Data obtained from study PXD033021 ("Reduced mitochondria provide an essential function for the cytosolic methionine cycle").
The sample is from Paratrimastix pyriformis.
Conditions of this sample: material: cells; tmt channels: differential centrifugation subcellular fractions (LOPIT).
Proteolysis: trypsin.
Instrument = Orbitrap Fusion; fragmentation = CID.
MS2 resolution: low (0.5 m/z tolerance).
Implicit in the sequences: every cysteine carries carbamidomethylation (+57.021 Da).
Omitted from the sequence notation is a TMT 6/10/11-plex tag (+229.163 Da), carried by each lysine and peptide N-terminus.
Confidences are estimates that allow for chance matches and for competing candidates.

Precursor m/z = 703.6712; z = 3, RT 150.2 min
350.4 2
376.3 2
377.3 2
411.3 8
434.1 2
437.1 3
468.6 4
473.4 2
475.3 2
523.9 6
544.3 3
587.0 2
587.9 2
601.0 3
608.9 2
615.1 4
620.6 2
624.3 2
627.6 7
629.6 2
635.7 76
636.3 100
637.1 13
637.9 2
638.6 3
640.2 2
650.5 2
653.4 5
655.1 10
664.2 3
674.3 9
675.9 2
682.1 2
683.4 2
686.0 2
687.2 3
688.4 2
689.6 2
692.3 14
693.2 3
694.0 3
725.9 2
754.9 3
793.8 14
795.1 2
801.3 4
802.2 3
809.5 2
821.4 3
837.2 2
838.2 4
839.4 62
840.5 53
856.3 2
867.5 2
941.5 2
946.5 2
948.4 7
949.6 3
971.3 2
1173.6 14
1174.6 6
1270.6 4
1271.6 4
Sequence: FPMSFPPQFNYSMMR (0.99)
Mods: only the fixed ones; Formula: C95[13C]4H142N21[15N]O23S3; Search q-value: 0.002; Residues whose order the peaks leave open: P2-S4, P7-Q8, M13-R15
Fragment ions: 377.3 is b1 | 411.3 is b5-H2O++ | 437.1 is y3 | 636.3 is y10++ | 655.1 is b9++ | 674.3 is b4-H2O | 687.2 is y5 | 692.3 is b4 | 693.2 is b4 isotope | 793.8 is b11++ | 801.3 is y6 | 821.4 is b5-H2O | 839.4 is b5 | 948.4 is y7 | 949.6 is y7 isotope | 1173.6 is y9 | 1174.6 is y9 isotope | 1270.6 is y10 | 1271.6 is y10 isotope